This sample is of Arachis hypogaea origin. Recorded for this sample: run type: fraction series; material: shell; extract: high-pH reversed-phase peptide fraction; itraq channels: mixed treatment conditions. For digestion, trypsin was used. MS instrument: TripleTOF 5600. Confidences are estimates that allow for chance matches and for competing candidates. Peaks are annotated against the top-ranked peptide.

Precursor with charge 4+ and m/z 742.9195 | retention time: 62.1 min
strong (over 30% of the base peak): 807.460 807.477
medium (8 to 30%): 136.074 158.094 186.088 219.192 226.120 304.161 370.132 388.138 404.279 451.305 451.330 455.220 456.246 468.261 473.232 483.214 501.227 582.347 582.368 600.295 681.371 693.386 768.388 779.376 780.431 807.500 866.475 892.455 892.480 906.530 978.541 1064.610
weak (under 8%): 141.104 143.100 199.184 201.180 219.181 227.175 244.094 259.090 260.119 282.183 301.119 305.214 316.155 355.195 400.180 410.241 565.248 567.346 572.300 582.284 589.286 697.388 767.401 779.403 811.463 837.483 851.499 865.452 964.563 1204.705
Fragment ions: 158.09 (a2); 186.09 (b2); 282.18 (internal PAI); 301.12 (b3); 305.21 (intact tag); 370.13 (b4-H2O); 410.24 (internal PAIQ); 483.21 (b5-H2O); 501.23 (b5); 582.28 (b6-H2O); 582.37 (y2); 600.30 (b6); 693.39 (y3-NH3); 768.39 (b8); 807.48 (y4); 906.53 (y5); 1064.61 (y7)
Match: NADSIVPAIQGVDALIILTSAVPQMK(itraq8)
Match confidence: 90%
Next best: none
Modified residues: an iTRAQ 8-plex tag on K26
Elemental formula: C125[13C]7H226N33[15N]O40S
Monoisotopic mass: 2967.6621 Da
Error: -4.5 ppm
Bond coverage: 9 of 25
Protein match: NAD(P)-binding domain-containing protein (Ahy_A04g019770, A0A445DGI7)
Position in protein: 123-148
Species: Arachis hypogaea
Precursor neutral mass: 2967.649 Da
Stretches of unproven order: N1-A2, S4-I5, P7-A8, I9-T19, S20-A21, P23-Q24, M25-K26